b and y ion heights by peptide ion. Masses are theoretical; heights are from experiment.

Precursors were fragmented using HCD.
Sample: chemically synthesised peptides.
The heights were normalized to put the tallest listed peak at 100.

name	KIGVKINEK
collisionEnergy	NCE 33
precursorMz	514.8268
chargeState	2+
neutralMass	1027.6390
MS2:
147.113/87% y1
242.186/19% b2
276.155/8% y2
390.198/25% y3
398.276/18% b4
450.779/15% y8²⁺
503.282/16% y4
631.377/23% y5
787.467/100% y7
900.551/53% y8
//

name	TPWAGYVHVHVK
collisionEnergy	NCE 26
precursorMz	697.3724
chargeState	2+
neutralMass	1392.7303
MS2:
147.113/19% y1
199.108/28% b2
246.181/17% y2
383.240/39% y3
385.187/39% b3
456.224/50% b4
469.764/5% y8²⁺
482.309/21% y4
505.283/13% y9²⁺
513.246/5% b5
574.785/44% b10²⁺
598.322/98% y10²⁺
619.367/36% y5
624.320/34% b11²⁺
646.849/97% y11²⁺
718.436/33% y6
775.377/10% b7
881.499/20% y7
912.436/15% b8
938.521/100% y8
1009.558/74% y9
1011.505/25% b9
1148.564/4% b10
1195.637/52% y10
//

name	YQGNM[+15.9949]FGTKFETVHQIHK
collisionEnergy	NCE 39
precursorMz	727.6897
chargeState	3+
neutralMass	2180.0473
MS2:
147.113/83% y1
284.172/100% y2
292.129/49% b2
397.256/25% y3
525.314/25% y4
662.373/55% y5
761.442/14% y6
862.489/28% y7
991.532/28% y8
1138.600/31% y9
//

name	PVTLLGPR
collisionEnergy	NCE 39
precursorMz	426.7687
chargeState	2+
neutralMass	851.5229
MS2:
175.119/100% y1
197.128/32% b2
272.172/10% y2
298.176/18% b3
329.193/20% y3
442.277/30% y4
555.361/9% y5
656.409/87% y6
755.477/31% y7
//

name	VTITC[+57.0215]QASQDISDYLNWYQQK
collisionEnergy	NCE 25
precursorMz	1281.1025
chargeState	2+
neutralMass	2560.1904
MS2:
275.171/18% y2
403.230/36% y3
566.293/59% y4
752.373/49% y5
774.381/18% b7
866.416/84% y6
979.500/21% y7
989.472/13% b9
1104.499/35% b10
1124.502/19% y18²⁺
1142.563/15% y8
1181.044/18% y19²⁺
1344.622/100% y10
1572.733/40% y12
1787.823/30% y14
1858.861/19% y15
//

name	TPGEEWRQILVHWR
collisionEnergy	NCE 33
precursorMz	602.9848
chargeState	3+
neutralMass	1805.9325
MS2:
175.119/7% y1
199.108/7% b2
249.632/3% y3²⁺
256.129/2% b3
299.166/1% y4²⁺
355.708/1% y5²⁺
361.198/3% y2
385.172/2% b4
428.701/1% b7²⁺
492.730/3% b8²⁺
498.257/10% y3
514.214/1% b5
549.272/3% b9²⁺
554.330/4% y8²⁺
597.326/18% y4
605.814/1% b10²⁺
647.370/20% y9²⁺
710.410/11% y5
711.891/16% y10²⁺
723.878/1% b12²⁺
776.413/17% y11²⁺
804.923/100% y12²⁺
823.494/3% y6
853.450/28% y13²⁺
951.552/2% y7
984.453/1% b8
//

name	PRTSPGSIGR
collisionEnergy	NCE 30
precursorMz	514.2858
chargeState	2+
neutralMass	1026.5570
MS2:
175.119/75% y1
254.161/50% b2
586.331/41% y6
673.363/19% y7
683.347/31% b7
774.410/100% y8
796.431/19% b8
853.453/57% b9
//

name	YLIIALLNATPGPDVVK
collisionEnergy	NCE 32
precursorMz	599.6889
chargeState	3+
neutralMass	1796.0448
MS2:
147.113/7% y1
277.155/31% b2
356.205/28% y7²⁺
390.239/9% b3
557.329/7% y5
574.360/17% b5
614.351/11% y6
687.444/18% b6
711.404/100% y7
800.528/6% b7
812.451/13% y8
985.608/8% b9
997.531/4% y10
//

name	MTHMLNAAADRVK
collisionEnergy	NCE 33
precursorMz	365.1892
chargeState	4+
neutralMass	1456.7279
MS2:
147.113/14% y1
201.645/5% y3²⁺
233.095/1% b2
246.181/4% y2
251.101/1% b4²⁺
259.158/4% y4²⁺
294.677/23% y5²⁺
330.195/18% y6²⁺
365.714/9% y7²⁺
370.154/67% b3
402.282/27% y3
409.221/2% y11³⁺
422.735/2% y8²⁺
501.195/9% b4
517.309/40% y4
544.798/1% y10²⁺
588.346/100% y5
613.327/1% y11²⁺
614.279/3% b5
659.383/43% y6
728.322/2% b6
730.421/9% y7
844.464/6% y8
//

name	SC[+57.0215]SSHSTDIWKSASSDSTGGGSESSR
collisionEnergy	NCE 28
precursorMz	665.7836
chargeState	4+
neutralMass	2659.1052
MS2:
175.119/9% y1
248.070/9% b2
283.132/7% y5²⁺
349.183/18% y3
368.665/18% y8²⁺
419.188/13% y9²⁺
478.226/33% y4
565.258/27% y5
579.578/10% b16³⁺
622.279/56% y6
645.283/9% b11²⁺
661.278/11% b19³⁺
679.301/71% y7
724.317/10% b13²⁺
736.322/100% y8
811.349/10% b15²⁺
837.370/19% y9
862.300/20% b8
868.863/59% b16²⁺
912.379/12% b17²⁺
962.903/9% b18²⁺
975.384/26% b9
1161.463/21% b10
//

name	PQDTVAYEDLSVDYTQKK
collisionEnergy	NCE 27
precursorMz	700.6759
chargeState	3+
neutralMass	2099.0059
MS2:
147.113/22% y1
226.119/62% b2
275.208/11% y2
334.192/20% y5²⁺
341.146/26% b3
391.706/10% y6²⁺
403.266/9% y3
441.240/20% y7²⁺
442.193/17% b4
484.756/30% y8²⁺
504.314/20% y4
541.262/29% b5
541.298/26% y9²⁺
598.812/14% y10²⁺
612.299/69% b6
663.333/10% y11²⁺
667.377/40% y5
744.864/22% y12²⁺
775.362/38% b7
782.404/83% y6
829.917/46% y14²⁺
880.441/21% y15²⁺
881.473/53% y7
904.405/13% b8
937.955/90% y16²⁺
968.505/100% y8
1001.984/21% y17²⁺
1019.432/85% b9
1081.589/19% y9
1132.516/9% b10
1196.616/29% y10
1219.548/5% b11
1325.658/17% y11
1433.643/5% b13
1488.722/7% y12
1559.759/9% y13
//

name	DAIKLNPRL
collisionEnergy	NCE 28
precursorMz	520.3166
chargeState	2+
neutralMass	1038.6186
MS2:
132.102/3% y1
187.071/14% b2
300.155/13% b3
370.742/46% y6²⁺
385.256/15% y3
427.285/36% y7²⁺
428.250/3% b4
454.769/7% b8²⁺
462.803/28% y8²⁺
499.299/41% y4
541.334/12% b5
612.383/100% y5
655.377/4% b6
740.478/73% y6
853.562/10% y7
//